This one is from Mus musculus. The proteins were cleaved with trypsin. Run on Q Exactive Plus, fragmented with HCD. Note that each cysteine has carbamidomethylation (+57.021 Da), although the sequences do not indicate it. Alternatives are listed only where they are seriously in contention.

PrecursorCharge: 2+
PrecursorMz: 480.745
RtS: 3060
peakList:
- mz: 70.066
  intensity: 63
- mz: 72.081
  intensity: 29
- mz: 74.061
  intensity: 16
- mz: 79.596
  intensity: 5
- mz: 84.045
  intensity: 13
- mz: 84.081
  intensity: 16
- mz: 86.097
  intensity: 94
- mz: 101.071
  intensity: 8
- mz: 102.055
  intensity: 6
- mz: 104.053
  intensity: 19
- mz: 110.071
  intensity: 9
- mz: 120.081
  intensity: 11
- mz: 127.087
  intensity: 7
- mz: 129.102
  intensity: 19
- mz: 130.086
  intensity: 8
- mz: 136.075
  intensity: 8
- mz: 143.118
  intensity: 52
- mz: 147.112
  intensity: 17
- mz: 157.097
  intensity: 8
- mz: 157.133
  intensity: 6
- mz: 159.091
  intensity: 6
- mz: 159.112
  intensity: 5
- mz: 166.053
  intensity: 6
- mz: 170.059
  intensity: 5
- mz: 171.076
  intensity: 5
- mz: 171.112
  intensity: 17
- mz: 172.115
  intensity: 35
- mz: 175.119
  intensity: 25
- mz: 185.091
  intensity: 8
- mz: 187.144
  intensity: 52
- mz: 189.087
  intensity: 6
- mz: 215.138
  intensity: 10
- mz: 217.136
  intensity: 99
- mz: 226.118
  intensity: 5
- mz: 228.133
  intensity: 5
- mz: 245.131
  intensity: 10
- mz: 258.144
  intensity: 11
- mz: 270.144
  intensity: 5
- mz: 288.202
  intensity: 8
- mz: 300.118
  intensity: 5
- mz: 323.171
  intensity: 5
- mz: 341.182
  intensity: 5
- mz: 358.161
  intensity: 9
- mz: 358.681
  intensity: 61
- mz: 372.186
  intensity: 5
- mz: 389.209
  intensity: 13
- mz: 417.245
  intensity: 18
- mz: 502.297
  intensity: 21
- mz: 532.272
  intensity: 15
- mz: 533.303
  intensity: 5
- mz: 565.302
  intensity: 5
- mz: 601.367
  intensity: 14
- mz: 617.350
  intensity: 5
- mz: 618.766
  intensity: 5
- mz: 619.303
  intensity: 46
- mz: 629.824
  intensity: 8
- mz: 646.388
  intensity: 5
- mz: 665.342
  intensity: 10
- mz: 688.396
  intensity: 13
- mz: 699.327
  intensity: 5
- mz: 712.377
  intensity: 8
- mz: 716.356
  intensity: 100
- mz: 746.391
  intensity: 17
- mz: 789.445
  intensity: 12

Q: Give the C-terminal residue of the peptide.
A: That is arginine (R).

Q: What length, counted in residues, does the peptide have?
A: 8 residues in total.

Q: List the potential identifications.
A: MIPSDLER
Estimated confidence: 0.99
Other possibilities: none

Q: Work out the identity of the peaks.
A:
- Imm-P, 70.07
- Imm-E-H2O, 84.05
- Imm-L/I, 86.10
- Imm-E, 102.06
- Imm-M, 104.05
- int PS-CO, 157.10
- y1, 175.12
- int PS, 185.09
- a2, 217.14
- b2, 245.13
- int PSD, 300.12
- int DLE, 358.16
- y6++, 358.68
- y3, 417.25
- y4, 532.27
- y5, 619.30
- y6-NH3, 699.33
- y6, 716.36
Probable second peptide in the scan: GLTSVINQK, 2+, precursor 480.28. Ions: y1 147.11, b2 171.11, y4 502.30, y5 601.37, y6 688.40, y7 789.45